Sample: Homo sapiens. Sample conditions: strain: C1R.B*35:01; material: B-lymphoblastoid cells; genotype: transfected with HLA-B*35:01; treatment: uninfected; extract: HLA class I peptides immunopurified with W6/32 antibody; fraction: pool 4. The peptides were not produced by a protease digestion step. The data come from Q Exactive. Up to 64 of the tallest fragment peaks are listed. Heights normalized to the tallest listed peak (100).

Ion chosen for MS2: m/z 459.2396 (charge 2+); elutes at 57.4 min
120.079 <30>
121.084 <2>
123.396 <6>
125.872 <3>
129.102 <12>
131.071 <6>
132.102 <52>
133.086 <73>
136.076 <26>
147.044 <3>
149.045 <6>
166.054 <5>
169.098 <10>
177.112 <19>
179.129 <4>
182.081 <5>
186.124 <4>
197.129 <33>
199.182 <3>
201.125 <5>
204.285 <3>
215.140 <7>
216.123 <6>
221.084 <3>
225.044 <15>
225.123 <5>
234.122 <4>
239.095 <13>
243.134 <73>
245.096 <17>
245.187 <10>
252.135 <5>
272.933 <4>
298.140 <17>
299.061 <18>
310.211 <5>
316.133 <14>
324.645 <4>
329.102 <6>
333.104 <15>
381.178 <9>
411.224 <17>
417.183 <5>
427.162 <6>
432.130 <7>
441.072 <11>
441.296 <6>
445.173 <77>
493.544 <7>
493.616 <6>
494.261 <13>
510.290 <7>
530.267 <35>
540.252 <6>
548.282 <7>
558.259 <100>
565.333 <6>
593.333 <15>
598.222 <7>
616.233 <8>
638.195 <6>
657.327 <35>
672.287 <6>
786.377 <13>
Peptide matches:
* M(ox)PAEIVEL [0.99]
Calculated monoisotopic mass: 916.4576 Da
Precursor error: +7.7 ppm
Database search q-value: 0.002
Species: Homo sapiens
Residues whose order the peaks leave open: M1-P2
What each peak is: 132.10 (y1), 245.10 (b2), 316.13 (b3), 445.17 (b4), 558.26 (b5), 657.33 (b6), 786.38 (b7), 243.13 (y2-H2O), 252.14 (b3-CH4SO), 381.18 (b4-CH4SO), 427.16 (b4-H2O), 494.26 (b5-CH4SO), 540.25 (b5-H2O), 593.33 (b6-CH4SO), 417.18 (a4), 530.27 (a5), 169.10 (internal PA), 298.14 (internal PAE), 411.22 (internal PAEI), 510.29 (internal PAEIV)